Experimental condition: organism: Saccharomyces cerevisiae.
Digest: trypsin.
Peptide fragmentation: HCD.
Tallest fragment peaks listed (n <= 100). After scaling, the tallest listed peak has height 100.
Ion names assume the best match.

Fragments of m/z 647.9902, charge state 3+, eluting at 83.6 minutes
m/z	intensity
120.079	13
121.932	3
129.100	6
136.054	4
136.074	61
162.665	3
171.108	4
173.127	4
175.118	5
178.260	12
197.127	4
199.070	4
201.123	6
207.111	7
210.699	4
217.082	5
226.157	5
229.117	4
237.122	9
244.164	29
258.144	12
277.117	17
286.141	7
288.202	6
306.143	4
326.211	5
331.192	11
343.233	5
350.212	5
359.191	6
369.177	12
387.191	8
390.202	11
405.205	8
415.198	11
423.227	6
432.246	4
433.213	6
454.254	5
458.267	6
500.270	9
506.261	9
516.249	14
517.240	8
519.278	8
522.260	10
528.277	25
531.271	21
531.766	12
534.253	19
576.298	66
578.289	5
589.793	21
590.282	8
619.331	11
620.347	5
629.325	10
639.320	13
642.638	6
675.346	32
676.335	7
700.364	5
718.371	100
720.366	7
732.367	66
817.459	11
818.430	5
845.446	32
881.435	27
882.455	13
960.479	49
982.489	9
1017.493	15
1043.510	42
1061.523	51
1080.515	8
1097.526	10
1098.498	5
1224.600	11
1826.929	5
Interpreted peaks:
244.164	y2 +PK
331.192	y3 +S
432.246	y4 +T
519.278	y5 +S
576.298	y6 +G
718.371	y8 +AA
881.435	y9 +Y
982.489	y10 +T
1097.526	y11 +D
415.198	b3 +REE
528.277	b4 +I
675.346	b5 +F
732.367	b6 +G
845.446	b7 +L
423.227	b7^2+
960.479	b8 +D
1061.523	b9 +T
531.271	b9^2+
1224.600	b10 +Y
226.157	y2-H2O
629.325	y7-H2O
700.364	y8-H2O
1043.510	b9-H2O
522.260	b9-H2O^2+
639.320	b11-H2O^2+
387.191	a3
817.459	a7
199.070	internal-DT-H2O
201.123	internal-LD-CO
217.082	internal-DT
229.117	internal-LD
286.141	internal-GLD
306.143	internal-YAA
390.202	internal-EIF
120.079	imm(F)
136.074	imm(Y)
Interpretation: REEIFGLDTYAAGSTSPK (prob. 99%)
Mods: none; Mass error: +0.4 ppm; Share of listed intensity explained: 69%; Bonds covered: 13 of 17; Precursor neutral mass: 1940.949 Da